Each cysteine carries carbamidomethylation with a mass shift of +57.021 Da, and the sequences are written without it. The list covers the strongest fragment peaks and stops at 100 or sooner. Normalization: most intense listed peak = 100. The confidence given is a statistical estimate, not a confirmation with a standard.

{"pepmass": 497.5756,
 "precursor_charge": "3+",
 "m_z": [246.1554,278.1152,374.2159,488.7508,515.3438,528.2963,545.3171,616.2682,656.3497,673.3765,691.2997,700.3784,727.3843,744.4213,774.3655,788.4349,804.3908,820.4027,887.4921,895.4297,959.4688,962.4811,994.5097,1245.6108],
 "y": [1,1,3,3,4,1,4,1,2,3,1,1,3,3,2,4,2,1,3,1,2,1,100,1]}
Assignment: GQQSQSMAQK(carb)QAR
How sure: 90%
Molecular formula: C57H99N23O22S
Matched intensity: 15%
Cleavages seen: 7 of 12
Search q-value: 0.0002
Protein: ATP-binding protein Uup (uup, A0A7H8UID7)
Peaks accounted for: {"545.3171": "y4", "673.3765": "y5", "727.3843": "y6-NH3", "744.4213": "y6", "374.2159": "y3", "656.3497": "y5-NH3", "246.1554": "y2", "528.2963": "y4-NH3", "962.4811": "y8", "616.2682": "b6"}

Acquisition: The sample was obtained from Enterobacter cloacae. Sample details: strain: ATCC 23355; material: cell lysate; extract: streptavidin enrichment of click-labelled proteins. The peptides result from digestion with trypsin. Instrument = Q Exactive Plus. These are deconvoluted peaks, so an ion of higher charge, the precursor included, can appear at its 1+ m/z.